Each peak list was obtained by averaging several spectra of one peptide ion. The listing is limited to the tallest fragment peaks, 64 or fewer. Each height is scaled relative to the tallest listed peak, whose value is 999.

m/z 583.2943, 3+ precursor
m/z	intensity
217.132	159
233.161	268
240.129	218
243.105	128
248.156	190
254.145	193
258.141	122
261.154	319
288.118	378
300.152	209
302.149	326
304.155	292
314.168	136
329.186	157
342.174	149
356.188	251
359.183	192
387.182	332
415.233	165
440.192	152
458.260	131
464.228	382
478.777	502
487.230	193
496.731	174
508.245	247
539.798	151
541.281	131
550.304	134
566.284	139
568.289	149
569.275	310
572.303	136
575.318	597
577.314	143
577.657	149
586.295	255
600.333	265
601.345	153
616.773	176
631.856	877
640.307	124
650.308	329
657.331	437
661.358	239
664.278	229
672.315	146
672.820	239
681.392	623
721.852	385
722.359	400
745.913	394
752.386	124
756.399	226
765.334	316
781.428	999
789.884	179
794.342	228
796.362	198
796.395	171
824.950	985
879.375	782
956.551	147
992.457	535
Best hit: GIMIGNAVINDWTDTK
Probability: 99%
PTMs: none
Elemental formula: C76H122N20O25S
Theoretical neutral mass: 1746.8611 Da
Bonds covered: 10 of 15
Order taken from the database: G1-M3, G5-N6, T13-D14, T15-K16
Explained peaks: 243.105 int GNA, 248.156 y2, 302.149 b3, 342.174 int GNAV, 356.188 int IGNA, 415.233 b4, 440.192 y7 2+, 464.228 y4, 496.731 y8 2+, 568.289 b6-H2O, 569.275 b6-NH3, 586.295 b6, 640.307 b7-NH3, 650.308 y5, 657.331 b7, 756.399 b8, 765.334 y6, 879.375 y7, 992.457 y8

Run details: The specimen is from Zea mays. Tandem mass spectra were obtained by CID.